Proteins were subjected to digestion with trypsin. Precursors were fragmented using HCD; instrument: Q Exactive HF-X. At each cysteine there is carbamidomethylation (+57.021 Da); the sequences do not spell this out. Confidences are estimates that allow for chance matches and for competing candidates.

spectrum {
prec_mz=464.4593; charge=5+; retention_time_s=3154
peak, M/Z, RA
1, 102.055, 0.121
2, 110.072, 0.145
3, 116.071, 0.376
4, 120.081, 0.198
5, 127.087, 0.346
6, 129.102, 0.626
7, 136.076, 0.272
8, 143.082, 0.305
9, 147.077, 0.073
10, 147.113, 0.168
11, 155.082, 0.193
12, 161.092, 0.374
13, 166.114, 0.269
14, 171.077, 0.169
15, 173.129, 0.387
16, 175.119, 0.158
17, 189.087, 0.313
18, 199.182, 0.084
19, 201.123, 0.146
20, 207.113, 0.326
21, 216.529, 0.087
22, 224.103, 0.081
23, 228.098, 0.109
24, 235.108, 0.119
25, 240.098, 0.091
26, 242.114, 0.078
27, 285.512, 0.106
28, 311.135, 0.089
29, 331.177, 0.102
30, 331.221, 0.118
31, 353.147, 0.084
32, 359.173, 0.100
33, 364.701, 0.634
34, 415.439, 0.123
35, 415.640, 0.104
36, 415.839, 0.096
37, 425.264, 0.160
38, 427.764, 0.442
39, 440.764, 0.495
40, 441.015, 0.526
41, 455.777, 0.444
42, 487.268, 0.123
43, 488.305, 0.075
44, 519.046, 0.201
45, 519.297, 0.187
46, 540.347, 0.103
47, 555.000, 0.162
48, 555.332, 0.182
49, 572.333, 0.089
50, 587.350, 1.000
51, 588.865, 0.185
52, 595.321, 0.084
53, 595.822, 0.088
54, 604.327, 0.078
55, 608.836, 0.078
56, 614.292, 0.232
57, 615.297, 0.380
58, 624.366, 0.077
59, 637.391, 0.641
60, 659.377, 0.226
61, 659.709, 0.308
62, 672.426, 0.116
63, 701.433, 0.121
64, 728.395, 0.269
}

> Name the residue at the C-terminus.
It is arginine (R).

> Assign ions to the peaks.
102.06: imm(E), 120.08: imm(F), 161.09: a2, 166.11: y2²⁺, 171.08: b2-H2O, 175.12: y1, 189.09: b2, 224.10: int(GPS-H2O), 228.10: b3-H2O, 242.11: int(GPS), 285.51: y7³⁺, 331.22: y2, 359.17: int(PGGF), 415.44: y19⁵⁺, 415.64: y19⁵⁺ isotope, 415.84: y19⁵⁺ 2nd isotope, 425.26: y11³⁺, 427.76: y7²⁺, 487.27: int(PGGFK), 555.00: y15³⁺, 555.33: y15³⁺ isotope, 587.35: y16³⁺, 588.87: y10²⁺, 637.39: y11²⁺, 659.38: y18³⁺, 659.71: y18³⁺ isotope, 701.43: y12²⁺

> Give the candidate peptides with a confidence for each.
STGPSEPGGFKPPPKPVIVDRR
Chance of being right: 99%